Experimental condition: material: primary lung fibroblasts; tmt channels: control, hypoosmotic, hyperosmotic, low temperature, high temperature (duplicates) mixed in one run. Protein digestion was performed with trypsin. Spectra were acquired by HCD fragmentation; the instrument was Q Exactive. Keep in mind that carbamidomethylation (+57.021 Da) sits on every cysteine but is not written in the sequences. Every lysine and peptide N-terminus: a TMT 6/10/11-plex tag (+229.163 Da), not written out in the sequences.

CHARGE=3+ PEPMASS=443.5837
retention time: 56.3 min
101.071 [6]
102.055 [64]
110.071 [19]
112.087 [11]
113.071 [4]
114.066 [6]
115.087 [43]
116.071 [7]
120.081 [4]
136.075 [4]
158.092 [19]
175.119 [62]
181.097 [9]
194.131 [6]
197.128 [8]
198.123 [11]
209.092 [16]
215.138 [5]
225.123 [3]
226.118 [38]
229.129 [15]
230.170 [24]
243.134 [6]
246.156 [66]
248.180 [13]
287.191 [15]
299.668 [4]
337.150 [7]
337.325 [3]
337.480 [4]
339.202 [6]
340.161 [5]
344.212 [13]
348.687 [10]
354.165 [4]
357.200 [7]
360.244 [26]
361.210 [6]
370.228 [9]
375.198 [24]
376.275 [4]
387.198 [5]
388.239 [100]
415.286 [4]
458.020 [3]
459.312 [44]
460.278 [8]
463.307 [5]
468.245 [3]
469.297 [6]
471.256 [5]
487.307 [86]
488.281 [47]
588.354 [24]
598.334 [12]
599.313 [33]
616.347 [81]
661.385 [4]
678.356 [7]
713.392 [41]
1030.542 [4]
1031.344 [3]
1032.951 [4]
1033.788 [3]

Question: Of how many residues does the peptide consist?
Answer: Length: 10 residues.

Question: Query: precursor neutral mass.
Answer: From (m/z − 1.00728) × 3 we get 1327.729 Da.

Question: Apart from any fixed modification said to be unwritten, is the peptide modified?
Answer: Nope.

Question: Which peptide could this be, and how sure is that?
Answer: GTVEPQLEAR
Certainty: 99%
Alternatives: none in contention

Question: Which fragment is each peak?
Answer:
imm Q: 101.071
imm E: 102.055
imm R-NH3: 112.087
y1-NH3: 158.092
y1: 175.119
int. PQ-CO: 198.123
int. LE-CO: 215.138
int. LE-H2O: 225.123
int. PQ: 226.118
y2-NH3: 229.129
tag ion: 230.170
int. LE: 243.134
y2: 246.156
b1: 287.191
y5-H2O^2: 299.668
int. PQL: 339.202
y6-NH3^2: 348.687
y6^2: 357.200
a2: 360.244
b2-H2O: 370.228
y3: 375.198
b2: 388.239
a3: 459.312
int. EPQL: 468.245
b3-H2O: 469.297
y8^2: 471.256
b3: 487.307
y4: 488.281
a4: 588.354
b4-H2O: 598.334
y5-NH3: 599.313
b4: 616.347

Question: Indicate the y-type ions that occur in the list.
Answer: y1, y2, y3, y4, y6 and y8.

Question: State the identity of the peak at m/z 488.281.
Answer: That peak, m/z 488.281, is y4: the last 4 residues (LEAR), charge 1+.

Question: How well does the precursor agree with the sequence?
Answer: Compared with the calculated m/z (443.5839), the error amounts to -0.4 ppm.

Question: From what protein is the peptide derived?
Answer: Filamin-A (Flna, Q8BTM8), residues 428 to 437.